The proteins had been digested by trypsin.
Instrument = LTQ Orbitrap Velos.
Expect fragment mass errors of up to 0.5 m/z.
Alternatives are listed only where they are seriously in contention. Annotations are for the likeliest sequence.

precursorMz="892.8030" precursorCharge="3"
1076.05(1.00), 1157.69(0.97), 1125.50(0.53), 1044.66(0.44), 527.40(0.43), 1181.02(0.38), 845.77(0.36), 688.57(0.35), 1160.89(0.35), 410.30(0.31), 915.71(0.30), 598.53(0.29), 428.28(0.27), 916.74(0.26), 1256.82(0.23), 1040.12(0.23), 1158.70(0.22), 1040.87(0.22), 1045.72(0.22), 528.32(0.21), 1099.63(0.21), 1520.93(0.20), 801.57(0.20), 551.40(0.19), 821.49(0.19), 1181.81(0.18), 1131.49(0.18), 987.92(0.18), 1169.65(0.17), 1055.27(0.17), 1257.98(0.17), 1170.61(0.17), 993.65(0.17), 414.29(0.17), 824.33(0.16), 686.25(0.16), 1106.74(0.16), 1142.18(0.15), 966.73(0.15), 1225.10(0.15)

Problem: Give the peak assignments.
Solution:
551.40 y5+
688.57 y6+
801.57 y7+
915.71 y8+
1044.66 y9+
1157.69 y10+
1256.82 y11+
845.77 y15++
966.73 y17++
1040.12 y18++
1076.05 y19++
1125.50 y20++
1160.89 y21++
1225.10 y22++
428.28 b4+
527.40 b5+
598.53 b6+
410.30 b4-H2O+
1045.72 y9+ 13C
1158.70 y10+ 13C
1257.98 y11+ 13C

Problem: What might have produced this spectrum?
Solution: IDKAVAFQNPQAHVIENLHAAAYR
Probability: 99%

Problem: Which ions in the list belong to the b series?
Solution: b4, b5 and b6.

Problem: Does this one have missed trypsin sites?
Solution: n = 1; after K3.

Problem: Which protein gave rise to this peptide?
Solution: Cytochrome b-c1 complex subunit 2, mitochondrial (JEQ12_012408, A0A835ZMM2), residues 1047 to 1070; the same sequence is also encoded elsewhere (other genes: 1).